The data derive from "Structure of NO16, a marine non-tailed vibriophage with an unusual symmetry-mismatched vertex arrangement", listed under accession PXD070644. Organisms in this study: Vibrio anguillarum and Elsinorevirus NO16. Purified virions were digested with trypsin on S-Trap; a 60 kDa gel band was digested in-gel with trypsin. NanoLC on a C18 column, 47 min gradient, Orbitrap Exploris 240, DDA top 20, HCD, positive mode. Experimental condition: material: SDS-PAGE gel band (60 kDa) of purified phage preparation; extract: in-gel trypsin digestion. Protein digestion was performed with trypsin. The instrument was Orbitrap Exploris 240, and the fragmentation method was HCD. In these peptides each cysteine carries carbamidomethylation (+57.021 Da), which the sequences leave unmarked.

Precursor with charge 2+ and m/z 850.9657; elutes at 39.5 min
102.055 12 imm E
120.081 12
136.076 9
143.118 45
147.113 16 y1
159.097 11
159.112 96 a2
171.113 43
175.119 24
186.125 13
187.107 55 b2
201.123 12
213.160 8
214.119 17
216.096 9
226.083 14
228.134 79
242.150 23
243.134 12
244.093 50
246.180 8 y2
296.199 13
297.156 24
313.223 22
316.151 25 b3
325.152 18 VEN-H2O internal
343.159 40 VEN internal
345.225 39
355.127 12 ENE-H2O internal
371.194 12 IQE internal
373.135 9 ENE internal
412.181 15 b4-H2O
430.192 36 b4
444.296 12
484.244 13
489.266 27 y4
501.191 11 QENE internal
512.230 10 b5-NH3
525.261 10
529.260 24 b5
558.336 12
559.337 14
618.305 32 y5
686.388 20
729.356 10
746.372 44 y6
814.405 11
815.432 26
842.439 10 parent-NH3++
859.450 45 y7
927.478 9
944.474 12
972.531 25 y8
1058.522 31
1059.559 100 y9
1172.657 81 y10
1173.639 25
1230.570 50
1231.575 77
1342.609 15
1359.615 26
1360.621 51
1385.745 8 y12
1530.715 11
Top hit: SVENVLSLIQENEVK (0.90)
Monoisotopic mass: 1699.8992 Da
Mass error: +10.4 ppm
Share of listed intensity explained: 46%
Bond coverage: 12 of 14
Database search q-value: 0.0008